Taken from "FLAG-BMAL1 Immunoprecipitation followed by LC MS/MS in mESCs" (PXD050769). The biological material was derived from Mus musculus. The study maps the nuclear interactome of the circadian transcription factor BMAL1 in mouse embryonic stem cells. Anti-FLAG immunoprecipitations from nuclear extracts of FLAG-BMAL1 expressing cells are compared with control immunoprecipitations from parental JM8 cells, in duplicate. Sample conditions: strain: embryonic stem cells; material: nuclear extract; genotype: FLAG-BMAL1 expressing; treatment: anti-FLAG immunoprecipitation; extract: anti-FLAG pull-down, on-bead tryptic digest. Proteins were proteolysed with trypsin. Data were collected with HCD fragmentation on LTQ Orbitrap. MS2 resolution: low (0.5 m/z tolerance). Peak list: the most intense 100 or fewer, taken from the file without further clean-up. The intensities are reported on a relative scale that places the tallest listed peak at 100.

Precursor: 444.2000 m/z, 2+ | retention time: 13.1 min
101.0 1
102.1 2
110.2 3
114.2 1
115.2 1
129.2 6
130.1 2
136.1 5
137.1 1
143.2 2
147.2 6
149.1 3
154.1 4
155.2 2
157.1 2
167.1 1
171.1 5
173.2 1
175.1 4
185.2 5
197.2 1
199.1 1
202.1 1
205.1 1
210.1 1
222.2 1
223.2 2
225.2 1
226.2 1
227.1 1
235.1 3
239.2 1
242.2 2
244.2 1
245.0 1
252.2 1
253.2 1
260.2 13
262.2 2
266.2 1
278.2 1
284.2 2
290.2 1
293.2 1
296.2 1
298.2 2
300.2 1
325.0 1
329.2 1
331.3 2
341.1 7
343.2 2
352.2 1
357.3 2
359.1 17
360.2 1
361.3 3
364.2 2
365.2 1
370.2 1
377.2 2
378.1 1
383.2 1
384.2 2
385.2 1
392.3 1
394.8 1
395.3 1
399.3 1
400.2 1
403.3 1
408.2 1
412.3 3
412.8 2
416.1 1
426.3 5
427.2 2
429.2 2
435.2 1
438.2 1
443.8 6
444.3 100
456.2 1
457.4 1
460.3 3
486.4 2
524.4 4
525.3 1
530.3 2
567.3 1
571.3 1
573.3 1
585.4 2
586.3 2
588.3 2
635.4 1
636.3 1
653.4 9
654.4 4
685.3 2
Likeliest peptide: SM[Oxidation]EYVSR
Confidence: probable, 90%
Modifications: oxidation on M2; Elemental formula: C36H58N10O14S; Bond coverage: 5 of 6; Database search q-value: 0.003; Precursor neutral mass: 886.385 Da; Order not fixed by the main ion series: S1-M2
Annotation: y5 = 653.4, imm. Y = 136.1, y4 = 524.4, y1 = 175.1, y5 13C = 654.4, b2 = 235.1, y3 = 361.3, y2 = 262.2, y3-H2O = 343.2, b3 = 364.2, y2-H2O = 244.2, y4 13C = 525.3